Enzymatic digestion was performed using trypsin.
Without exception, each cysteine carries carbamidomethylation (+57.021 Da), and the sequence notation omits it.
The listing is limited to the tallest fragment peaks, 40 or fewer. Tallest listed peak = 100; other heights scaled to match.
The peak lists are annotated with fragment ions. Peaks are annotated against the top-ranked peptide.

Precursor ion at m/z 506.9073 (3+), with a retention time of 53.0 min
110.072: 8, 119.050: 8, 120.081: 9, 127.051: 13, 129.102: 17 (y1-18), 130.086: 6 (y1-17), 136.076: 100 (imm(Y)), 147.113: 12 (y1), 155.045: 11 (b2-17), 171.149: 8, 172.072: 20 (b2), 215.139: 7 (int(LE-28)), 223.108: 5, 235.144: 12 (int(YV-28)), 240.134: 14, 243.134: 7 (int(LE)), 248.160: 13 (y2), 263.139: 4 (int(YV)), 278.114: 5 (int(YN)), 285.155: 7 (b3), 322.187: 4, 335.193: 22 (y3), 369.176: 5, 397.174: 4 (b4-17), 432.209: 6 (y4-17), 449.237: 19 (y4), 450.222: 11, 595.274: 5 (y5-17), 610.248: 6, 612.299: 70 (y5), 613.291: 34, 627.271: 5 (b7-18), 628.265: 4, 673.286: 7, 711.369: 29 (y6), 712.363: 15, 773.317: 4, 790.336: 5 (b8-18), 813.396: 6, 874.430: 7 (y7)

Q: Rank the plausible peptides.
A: GNLESGSYVYNSTK (confident, 99%)

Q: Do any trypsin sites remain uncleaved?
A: No, none.

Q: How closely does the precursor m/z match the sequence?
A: From the calculated m/z, 506.9072, an error of +0.2 ppm follows.

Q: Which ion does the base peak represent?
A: The ion imm(Y) accounts for m/z 136.076: the immonium ion of tyrosine.